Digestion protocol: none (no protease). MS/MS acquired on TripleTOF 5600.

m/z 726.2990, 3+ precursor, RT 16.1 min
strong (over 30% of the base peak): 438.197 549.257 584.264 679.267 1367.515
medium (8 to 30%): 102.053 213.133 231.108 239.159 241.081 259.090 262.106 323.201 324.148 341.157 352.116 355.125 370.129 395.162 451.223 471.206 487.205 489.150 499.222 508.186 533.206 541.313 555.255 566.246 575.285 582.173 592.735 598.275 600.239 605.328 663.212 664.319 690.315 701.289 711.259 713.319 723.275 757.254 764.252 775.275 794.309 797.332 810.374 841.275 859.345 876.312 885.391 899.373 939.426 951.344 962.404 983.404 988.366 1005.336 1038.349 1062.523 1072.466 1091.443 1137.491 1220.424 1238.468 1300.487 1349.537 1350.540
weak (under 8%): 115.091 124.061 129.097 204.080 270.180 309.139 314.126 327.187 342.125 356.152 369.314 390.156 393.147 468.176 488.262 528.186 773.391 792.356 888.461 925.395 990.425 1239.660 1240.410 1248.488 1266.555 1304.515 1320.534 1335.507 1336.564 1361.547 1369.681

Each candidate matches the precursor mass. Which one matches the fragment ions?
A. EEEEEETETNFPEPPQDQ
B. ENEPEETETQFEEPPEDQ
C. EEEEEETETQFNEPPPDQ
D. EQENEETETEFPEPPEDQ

Answer: A (EEEEEETETNFPEPPQDQ). Matched fragment ions of the b and y series: 12 for A, 2 for B, 5 for C and 1 for D.

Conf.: confident
Annotation: 584.264 -> y5, 438.197 -> internal-PPQD, 1367.515 -> b11, 549.257 -> internal-PEPPQ, 939.426 -> y8-18, 810.374 -> y7, 775.275 -> b6, 259.090 -> b2, 1220.424 -> b10, 262.106 -> y2, 487.205 -> y4, 876.312 -> b7, 757.254 -> b6-18, 713.319 -> y6, 1350.540 -> b11-18 isotope, 241.081 -> b2-18, 370.129 -> b3-18, 1005.336 -> b8, 1349.537 -> b11-18, 102.053 -> a1, 566.246 -> y5-18, 390.156 -> y3, 792.356 -> y7-18